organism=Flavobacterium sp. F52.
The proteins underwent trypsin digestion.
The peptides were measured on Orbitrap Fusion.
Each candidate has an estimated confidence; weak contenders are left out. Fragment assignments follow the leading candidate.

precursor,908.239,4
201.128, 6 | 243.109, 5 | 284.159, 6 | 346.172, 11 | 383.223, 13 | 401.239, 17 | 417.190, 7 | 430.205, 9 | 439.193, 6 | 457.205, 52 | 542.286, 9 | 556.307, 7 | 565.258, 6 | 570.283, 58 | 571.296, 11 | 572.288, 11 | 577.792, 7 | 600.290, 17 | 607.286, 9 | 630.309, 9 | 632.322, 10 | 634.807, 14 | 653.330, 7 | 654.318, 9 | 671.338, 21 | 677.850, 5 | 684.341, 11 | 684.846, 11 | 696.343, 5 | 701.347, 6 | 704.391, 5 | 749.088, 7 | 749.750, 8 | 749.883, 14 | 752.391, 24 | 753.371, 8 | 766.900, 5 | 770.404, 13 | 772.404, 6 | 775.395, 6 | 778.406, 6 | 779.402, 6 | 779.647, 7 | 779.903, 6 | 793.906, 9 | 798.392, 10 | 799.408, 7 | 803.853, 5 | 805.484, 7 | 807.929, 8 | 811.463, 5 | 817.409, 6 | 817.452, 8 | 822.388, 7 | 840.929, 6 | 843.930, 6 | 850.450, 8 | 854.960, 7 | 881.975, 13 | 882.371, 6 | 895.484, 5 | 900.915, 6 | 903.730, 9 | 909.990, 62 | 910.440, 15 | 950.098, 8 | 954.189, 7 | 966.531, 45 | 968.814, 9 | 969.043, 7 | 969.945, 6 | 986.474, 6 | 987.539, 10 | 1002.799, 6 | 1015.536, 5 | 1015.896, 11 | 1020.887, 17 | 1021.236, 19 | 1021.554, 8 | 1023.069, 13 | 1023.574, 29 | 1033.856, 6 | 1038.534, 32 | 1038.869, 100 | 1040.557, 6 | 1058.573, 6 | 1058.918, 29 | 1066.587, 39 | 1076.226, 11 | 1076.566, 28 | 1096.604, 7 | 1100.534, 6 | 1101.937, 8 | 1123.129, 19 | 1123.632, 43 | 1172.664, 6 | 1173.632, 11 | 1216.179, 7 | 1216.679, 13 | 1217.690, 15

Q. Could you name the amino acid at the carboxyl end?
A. It is lysine (K).

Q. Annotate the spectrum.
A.
909.990 → y16++
570.283 → b5
457.205 → b4
966.531 → y17++
1123.632 → y20++ isotope
1066.587 → y19++
1023.574 → y18++ isotope
752.391 → b7-H2O
671.338 → b6
1123.129 → y20++
1020.887 → y28+++
1217.690 → y10
770.404 → b7
1023.069 → y18++
1216.679 → y22++ isotope
903.730 → p-H2O++++
654.318 → b6-NH3
753.371 → b7-NH3
817.452 → y14++
1216.179 → y22++
749.088 → y20+++
805.484 → y7
653.330 → b6-H2O
954.189 → y26+++
986.474 → b9
1058.573 → y29+++
1100.534 → b10
439.193 → b4-H2O
1172.664 → y21++

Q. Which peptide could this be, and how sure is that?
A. DVNQITVTDNVSVISIIGQDLSTFHKPYTALIK
Confidence: confident, 99%

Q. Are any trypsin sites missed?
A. The peptide contains none.

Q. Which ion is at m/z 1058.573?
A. What appears at m/z 1058.573 is y29+++, namely the last 29 residues (ITVTDNVSVISIIGQDLSTFHKPYTALIK), charge 3+.